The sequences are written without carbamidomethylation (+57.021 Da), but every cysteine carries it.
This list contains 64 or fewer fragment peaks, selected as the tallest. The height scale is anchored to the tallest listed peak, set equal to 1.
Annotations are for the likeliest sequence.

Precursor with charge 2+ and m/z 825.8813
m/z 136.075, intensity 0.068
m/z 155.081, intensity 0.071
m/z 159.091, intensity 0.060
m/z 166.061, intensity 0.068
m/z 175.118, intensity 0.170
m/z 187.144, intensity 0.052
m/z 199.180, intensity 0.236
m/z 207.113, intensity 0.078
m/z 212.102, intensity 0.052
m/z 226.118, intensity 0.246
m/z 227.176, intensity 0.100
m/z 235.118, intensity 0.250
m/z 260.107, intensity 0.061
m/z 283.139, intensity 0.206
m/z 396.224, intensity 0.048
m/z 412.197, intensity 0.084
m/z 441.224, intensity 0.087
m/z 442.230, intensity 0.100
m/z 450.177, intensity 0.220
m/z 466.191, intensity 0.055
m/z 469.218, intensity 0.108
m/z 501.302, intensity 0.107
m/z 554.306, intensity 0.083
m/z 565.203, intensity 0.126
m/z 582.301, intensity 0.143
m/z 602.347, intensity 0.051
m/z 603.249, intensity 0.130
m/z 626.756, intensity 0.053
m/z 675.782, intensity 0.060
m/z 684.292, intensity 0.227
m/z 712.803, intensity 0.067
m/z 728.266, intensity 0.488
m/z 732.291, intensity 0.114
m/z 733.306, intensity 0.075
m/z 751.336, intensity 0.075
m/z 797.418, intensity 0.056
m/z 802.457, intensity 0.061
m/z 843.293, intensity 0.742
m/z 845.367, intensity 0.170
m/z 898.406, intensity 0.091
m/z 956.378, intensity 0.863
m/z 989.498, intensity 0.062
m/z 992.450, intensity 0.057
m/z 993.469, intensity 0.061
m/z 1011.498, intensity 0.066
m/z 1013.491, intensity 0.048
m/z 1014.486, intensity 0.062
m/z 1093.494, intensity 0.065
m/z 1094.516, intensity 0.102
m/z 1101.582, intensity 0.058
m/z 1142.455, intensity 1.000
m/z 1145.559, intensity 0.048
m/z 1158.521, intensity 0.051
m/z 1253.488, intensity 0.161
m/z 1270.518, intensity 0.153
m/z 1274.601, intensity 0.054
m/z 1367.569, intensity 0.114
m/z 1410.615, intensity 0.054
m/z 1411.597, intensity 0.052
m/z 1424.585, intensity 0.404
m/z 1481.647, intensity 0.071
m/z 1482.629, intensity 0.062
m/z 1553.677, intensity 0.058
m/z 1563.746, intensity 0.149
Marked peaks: 1142.455 (y8+), 956.378 (y7+), 843.293 (y6+), 728.266 (y5+), 1424.585 (y11+), 226.118 (internal PQ), 199.180 (a2+), 684.292 (y10++), 450.177 (y3+), 283.139 (internal GPQ), 175.118 (y1+), 1253.488 (y9-NH3+), 1270.518 (y9+), 565.203 (y4+), 1367.569 (y10+), 469.218 (internal GPQW), 227.176 (b2+), 412.197 (internal PQW), 155.081 (internal GP), 136.075 (imm Y), 712.803 (y11++), 159.091 (imm W), 626.756 (y9-H2O++), 396.224 (internal LGPQ)
Matches:
1. LLGPQWLDYDCDR, 99%
Elemental formula: C73H107N19O23S
Error: -1.7 ppm
Share of listed intensity explained: 65%
Backbone bonds with an ion: 10 of 12
From protein: MTOR-associated protein MEAK7 (MEAK7, Q6P9B6)
Residues: 181-193
Order not shown by the fragments: C11-D12

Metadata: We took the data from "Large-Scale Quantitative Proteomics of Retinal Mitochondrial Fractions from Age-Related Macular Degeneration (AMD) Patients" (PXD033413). The specimen is from Homo sapiens. Conditions of this sample: material: retinal pigment epithelium, organelle-enriched fraction; clinical group: early AMD (Minnesota Grading System stage 2). The protease used was trypsin. Instrument = Orbitrap Fusion Lumos.